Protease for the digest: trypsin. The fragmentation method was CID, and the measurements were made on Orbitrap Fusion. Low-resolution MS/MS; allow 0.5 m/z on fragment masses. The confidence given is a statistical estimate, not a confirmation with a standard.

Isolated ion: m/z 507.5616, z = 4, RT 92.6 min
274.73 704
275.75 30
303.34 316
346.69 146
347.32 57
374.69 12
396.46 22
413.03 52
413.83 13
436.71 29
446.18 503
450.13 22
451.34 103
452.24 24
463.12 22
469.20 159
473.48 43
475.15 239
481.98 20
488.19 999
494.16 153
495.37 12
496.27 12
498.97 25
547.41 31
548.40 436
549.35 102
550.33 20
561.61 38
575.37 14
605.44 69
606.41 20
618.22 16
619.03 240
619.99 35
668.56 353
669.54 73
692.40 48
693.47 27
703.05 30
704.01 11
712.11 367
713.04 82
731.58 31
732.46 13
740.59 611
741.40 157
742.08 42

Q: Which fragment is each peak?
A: 451.34 is y1 +K(+304.21), 548.40 is y2 +P, 274.73 is y2^2, 605.44 is y3 +G, 303.34 is y3^2, 692.40 is y4 +S, 346.69 is y4^2, 396.46 is y5^2 +V, 619.03 is b6^2, 668.56 is b7^2 +V, 712.11 is b8^2 +S, 740.59 is b9^2 +G, 452.24 is y1 isotope, 549.35 is y2 isotope, 606.41 is y3 isotope, 693.47 is y4 isotope

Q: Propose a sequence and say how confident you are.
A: (+304.21)-LK(+304.21)GDVDVSGPK(+304.21)
Est. probability: 0.99

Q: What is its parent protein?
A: Neuroblast differentiation-associated protein AHNAK (AHNAK, Q09666), residues 3307 to 3317.

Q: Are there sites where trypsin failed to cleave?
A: Count: 1. Location: after K2.

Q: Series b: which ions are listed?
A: b6, b7, b8 and b9.